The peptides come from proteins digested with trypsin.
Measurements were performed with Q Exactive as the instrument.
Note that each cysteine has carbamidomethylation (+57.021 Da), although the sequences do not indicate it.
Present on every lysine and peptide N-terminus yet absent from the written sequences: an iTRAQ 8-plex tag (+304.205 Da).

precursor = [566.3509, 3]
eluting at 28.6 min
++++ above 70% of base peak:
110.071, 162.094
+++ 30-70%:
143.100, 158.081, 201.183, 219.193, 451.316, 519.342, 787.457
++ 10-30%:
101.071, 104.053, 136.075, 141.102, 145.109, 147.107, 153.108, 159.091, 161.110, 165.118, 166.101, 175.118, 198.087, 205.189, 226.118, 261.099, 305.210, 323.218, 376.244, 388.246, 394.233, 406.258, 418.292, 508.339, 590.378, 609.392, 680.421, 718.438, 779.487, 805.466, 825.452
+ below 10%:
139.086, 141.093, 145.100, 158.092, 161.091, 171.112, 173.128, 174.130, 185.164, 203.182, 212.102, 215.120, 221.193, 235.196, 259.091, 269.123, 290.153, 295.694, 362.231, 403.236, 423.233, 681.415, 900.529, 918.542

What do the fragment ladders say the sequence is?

In neutral form, the 3+ precursor at m/z 566.3509 has a mass of 1696.031 Da.

For the y series, read from the C-terminus and start from water plus a proton (19.018):
y1 451.316: +432.298 = K(+304.21)
y2 508.339: +57.023 = G
y3 609.392: +101.053 = T
y4 680.421: +71.029 = A
y5 779.487: +99.066 = V
Subtracting the last y ion from MH+: 917.55 = an unread stretch

b series, read from the N-terminus, beginning at a proton (1.007):
b1 406.258: +405.251 = T with the terminal +304.21
b2 519.342: +113.084 = L/I
b3 590.378: +71.036 = A
b4 718.438: +128.060 = Q
b5 805.466: +87.028 = S
b6 918.542: +113.076 = L/I

Answer: the peptide is TIAQSIVATGK, with calculated mass 1696.034 Da. The steps do not tell L from I, so the letters chosen there are not shown by the ladders.

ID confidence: almost certain
Annotation:
101.07 → Q immonium
305.21 → tag ion
406.26 → b1
451.32 → y1
508.34 → y2
519.34 → b2
590.38 → b3
609.39 → y3
680.42 → y4
718.44 → b4
779.49 → y5
787.46 → b5-H2O
805.47 → b5
918.54 → b6